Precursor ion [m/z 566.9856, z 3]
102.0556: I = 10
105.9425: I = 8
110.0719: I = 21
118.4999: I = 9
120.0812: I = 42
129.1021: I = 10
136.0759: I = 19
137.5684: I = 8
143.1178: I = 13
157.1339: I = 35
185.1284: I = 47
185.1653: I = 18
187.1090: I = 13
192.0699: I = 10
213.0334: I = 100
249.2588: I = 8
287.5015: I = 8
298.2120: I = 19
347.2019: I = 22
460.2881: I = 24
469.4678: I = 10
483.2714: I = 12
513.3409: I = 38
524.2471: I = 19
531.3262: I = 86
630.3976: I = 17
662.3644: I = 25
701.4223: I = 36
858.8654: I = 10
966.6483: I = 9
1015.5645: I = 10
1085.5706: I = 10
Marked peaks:
| m/z | ion |
|---|---|
| 102.0556 | immonium E |
| 157.1339 | a2 |
| 185.1284 | b2 |
| 298.2120 | b3 |
| 347.2019 | y3 |
| 460.2881 | y4 |
| 531.3262 | y5 |
| 630.3976 | y6 |
| 701.4223 | y7 |
| 1015.5645 | y10 |
Suggested sequence: ALIVTADANEAVALSAR[+14.0157]
Estimated confidence: good, 85%
Other contenders: another sequence or form (speculative, 15%)
Modifications: methylation on R17
Elemental formula: C73H127N21O25
Calculated monoisotopic mass: 1697.9312 Da
Precursor mass error: +2.2 ppm
Cleavages seen: 8 of 16
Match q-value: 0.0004
Protein: Large ribosomal subunit protein uL4 (rplD, P42921)
Protein positions: 152-168
Observed mass: 1697.935 Da
Order not fixed by the main ion series: A1-L2, V4-D7, A8-E10, S15-R17

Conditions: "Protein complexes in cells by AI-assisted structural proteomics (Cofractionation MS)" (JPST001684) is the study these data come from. The sample was obtained from Bacillus subtilis subsp. subtilis str. 168. The protease used was trypsin. The experiment used Q Exactive as its mass spectrometer.